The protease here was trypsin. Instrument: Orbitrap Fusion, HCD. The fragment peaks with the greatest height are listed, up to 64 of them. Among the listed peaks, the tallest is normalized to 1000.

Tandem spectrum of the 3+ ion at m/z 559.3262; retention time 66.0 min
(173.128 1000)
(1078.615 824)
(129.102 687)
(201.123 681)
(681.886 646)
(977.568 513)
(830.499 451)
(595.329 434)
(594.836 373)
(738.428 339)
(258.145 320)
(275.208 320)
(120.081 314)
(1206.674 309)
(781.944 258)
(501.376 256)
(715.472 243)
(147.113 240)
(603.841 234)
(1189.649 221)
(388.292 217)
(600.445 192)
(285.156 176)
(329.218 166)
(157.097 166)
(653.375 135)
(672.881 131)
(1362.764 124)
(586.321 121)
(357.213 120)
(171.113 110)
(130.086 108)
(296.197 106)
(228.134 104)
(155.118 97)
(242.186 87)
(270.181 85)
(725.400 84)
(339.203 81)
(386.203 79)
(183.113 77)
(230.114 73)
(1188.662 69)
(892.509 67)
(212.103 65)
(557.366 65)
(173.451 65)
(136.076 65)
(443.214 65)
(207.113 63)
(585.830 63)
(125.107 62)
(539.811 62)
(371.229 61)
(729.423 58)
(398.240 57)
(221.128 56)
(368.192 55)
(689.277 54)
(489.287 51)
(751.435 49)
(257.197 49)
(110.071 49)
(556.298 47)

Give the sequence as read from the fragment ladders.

A neutral mass of 1674.957 Da follows from the precursor at m/z 559.3262 with charge 3+.

From a start of water plus a proton (19.018), the y ions read from the C-terminal end:
y1 147.113: +128.095 = K
y2 275.208: +128.095 = K
y3 388.292: +113.084 = L/I
y4 501.376: +113.084 = L/I
y5 600.445: +99.069 = V
y6 715.472: +115.027 = D
y7 830.499: +115.027 = D
y8 977.568: +147.069 = F
y9 1078.615: +101.047 = T
y10 1206.674: +128.059 = Q
y 1362.764: +156.090 = a mass that would fit R, or G + V
Final y -> MH+: 313.20 = a gap that this step does not resolve

b series, read from the N-terminus, starting from a proton (1.007):
b2 201.123: +200.116 = a mass that would fit L/I + S, or T + V
b4 371.229: +170.106 = a mass that would fit A + V, or G + L/I

From b 201.123, y 1362.764 and the neutral mass: 113.08 = L/I
From b 371.229, y 1362.764 and the neutral mass: 57.02 = G
From b 371.229, y 1206.674 and the neutral mass: 99.07 = V

That gives [200.116]LGVQTFDDVLLKK; these steps do not settle the rest. Mass does not tell L from I, so L stands for either.

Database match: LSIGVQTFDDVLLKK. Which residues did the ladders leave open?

LS weighs 200.116, for the gap of 200.116.
Its calculated mass is 1674.956 Da, and the precursor gives 1674.957.

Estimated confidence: firm, 99%
Explained peaks: imm. F at 120.081 | y(1)-H2O+ at 129.102 | y(1)-NH3+ at 130.086 | y(1)+ at 147.113 | int(GV) at 157.097 | int(IG) at 171.113 | a(2)+ at 173.128 | b(2)-H2O+ at 183.113 | b(2)+ at 201.123 | int(QT-H2O) at 212.103 | int(VQ) at 228.134 | int(QT) at 230.114 | int(LK) at 242.186 | y(2)-H2O+ at 257.197 | int(SIG) at 258.145 | int(IGV) at 270.181 | y(2)+ at 275.208 | int(GVQ) at 285.156 | b(3)-H2O+ at 296.197 | int(SIGV) at 357.213 | b(4)+ at 371.229 | int(GVQT) at 386.203 | y(3)+ at 388.292 | int(IGVQ) at 398.240 | int(DDVL) at 443.214 | y(8)++ at 489.287 | y(4)+ at 501.376 | y(9)++ at 539.811 | y(10)-H2O++ at 594.836 | y(10)-NH3++ at 595.329 | y(5)+ at 600.445 | y(10)++ at 603.841 | y(11)++ at 653.375 | y(12)-H2O++ at 672.881 | y(12)++ at 681.886 | y(6)+ at 715.472 | y(13)-H2O++ at 729.423 | y(13)++ at 738.428 | y(14)++ at 781.944 | y(7)+ at 830.499 | y(8)+ at 977.568 | y(9)+ at 1078.615 | y(10)-H2O+ at 1188.662 | y(10)-NH3+ at 1189.649 | y(10)+ at 1206.674 | y(12)+ at 1362.764